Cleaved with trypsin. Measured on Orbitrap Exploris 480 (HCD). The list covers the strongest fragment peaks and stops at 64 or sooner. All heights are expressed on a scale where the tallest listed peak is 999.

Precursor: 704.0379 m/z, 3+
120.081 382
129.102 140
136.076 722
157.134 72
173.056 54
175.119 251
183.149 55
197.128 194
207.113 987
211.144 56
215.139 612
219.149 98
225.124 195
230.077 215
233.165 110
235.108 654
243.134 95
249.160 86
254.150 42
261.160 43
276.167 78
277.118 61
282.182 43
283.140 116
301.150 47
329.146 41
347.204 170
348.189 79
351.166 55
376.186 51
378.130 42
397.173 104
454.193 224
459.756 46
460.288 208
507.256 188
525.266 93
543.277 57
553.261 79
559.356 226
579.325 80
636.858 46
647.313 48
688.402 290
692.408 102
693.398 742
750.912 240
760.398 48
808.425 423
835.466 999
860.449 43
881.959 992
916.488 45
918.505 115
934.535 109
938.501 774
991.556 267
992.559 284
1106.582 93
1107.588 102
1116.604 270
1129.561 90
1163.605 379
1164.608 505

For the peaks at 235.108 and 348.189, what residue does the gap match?
The gap equals 113.081 and corresponds to leucine or isoleucine (L/I), which has a residue mass of 113.084.

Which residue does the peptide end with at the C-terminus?
Arginine (R).

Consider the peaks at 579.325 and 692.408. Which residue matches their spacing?
Peak-to-peak difference 113.083; matches leucine or isoleucine (L/I), residue mass 113.084.

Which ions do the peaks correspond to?
Imm-F at 120.081, Imm-Y at 136.076, y1 at 175.119, a2 at 207.113, int(EL-CO) at 215.139, int(EL-H2O) at 225.124, int(LF-CO) at 233.165, b2 at 235.108, int(EL) at 243.134, int(LF) at 261.160, b3 at 348.189, int(LFD) at 376.186, int(FDD) at 378.130, y8++ at 459.756, y5 at 579.325, y11++ at 636.858, y6 at 692.408, y12++ at 693.398, y13++ at 750.912, y14++ at 808.425, y15++ at 881.959, y8 at 918.505, y16++ at 938.501, y10 at 1116.604

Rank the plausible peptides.
AYLFDDLRPTPELSFAVR, probability 0.99

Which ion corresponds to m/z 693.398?
m/z 693.398 = y12++; the last 12 residues (LRPTPELSFAVR), charge 2+.

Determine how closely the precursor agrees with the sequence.
The deviation from the calculated m/z of 704.0371 is +1.1 ppm.

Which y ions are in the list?
y1, y5, y6, y8, y10, y11, y12, y13, y14, y15 and y16.